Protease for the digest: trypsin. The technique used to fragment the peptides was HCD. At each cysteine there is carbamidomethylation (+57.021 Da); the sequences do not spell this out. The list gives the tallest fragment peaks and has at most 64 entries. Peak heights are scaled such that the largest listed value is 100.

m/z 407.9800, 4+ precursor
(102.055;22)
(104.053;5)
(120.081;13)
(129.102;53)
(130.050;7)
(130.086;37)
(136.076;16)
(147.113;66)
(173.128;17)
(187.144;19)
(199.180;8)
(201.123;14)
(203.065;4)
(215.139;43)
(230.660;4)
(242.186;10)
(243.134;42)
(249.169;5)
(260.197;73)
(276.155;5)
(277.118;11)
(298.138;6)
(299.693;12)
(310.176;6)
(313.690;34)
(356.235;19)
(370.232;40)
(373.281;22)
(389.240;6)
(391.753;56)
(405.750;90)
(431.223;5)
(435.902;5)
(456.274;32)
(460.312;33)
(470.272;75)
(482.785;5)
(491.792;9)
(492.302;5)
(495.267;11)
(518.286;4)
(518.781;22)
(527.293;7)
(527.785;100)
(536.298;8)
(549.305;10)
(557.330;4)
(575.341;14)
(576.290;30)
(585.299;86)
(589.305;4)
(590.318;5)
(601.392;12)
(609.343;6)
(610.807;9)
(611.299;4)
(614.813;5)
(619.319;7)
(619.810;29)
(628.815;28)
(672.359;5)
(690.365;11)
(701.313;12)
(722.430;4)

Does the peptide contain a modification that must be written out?
No modifications to list.

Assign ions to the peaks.
147.113 = y1 +K | 260.197 = y2 +L | 373.281 = y3 +I | 187.144 = y3++ | 460.312 = y4 +S | 230.660 = y4++ | 575.341 = y5 +D | 690.365 = y6 +D | 249.169 = b4++ | 313.690 = b5++ +E | 370.232 = b6++ +L | 405.750 = b7++ +A | 470.272 = b8++ +E | 527.785 = b9++ +D | 585.299 = b10++ +D | 628.815 = b11++ +S | 129.102 = y1-H2O | 130.086 = y1-NH3 | 242.186 = y2-H2O | 557.330 = y5-H2O | 672.359 = y6-H2O | 609.343 = b5-NH3 | 722.430 = b6-NH3 | 518.781 = b9-H2O++ | 576.290 = b10-H2O++ | 619.810 = b11-H2O++ | 173.128 = int SI-CO | 201.123 = int SI | 203.065 = int DS | 215.139 = int EL-CO | 243.134 = int EL | 102.055 = E immonium

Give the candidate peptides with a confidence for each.
#1 RIARELAEDDSILK (firm, 99%)